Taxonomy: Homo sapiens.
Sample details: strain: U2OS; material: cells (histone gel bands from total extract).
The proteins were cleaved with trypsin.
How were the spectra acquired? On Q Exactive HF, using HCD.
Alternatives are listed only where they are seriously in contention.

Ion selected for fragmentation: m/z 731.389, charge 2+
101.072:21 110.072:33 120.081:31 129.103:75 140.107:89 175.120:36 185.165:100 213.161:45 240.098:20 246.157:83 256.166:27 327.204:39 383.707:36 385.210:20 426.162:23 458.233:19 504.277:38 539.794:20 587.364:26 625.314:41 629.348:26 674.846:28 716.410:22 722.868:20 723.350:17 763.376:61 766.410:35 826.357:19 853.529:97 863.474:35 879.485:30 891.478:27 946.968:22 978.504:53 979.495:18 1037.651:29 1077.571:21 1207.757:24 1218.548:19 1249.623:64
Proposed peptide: LVGDVDFEGVRQK (confident)
PTMs: none
Chemical formula: C64H104N18O21
Calculated mass: 1460.7623 Da
Intensity explained: 39%
Protein: Bifunctional methylenetetrahydrofolate dehydrogenase/cyclohydrolase, mitochondrial (MTHFD2, P13995)
Organism: Homo sapiens
Peak assignments:
- y5, 587.364
- y6, 716.410
- y7, 863.474
- y8, 978.504
- y9, 1077.571
- y11, 1249.623
- y11 2+, 625.314
- y12 2+, 674.846
- b2, 213.161
- b4, 385.210
- y1-H2O, 129.103
- a2, 185.165
- immonium Q, 101.072
- immonium F, 120.081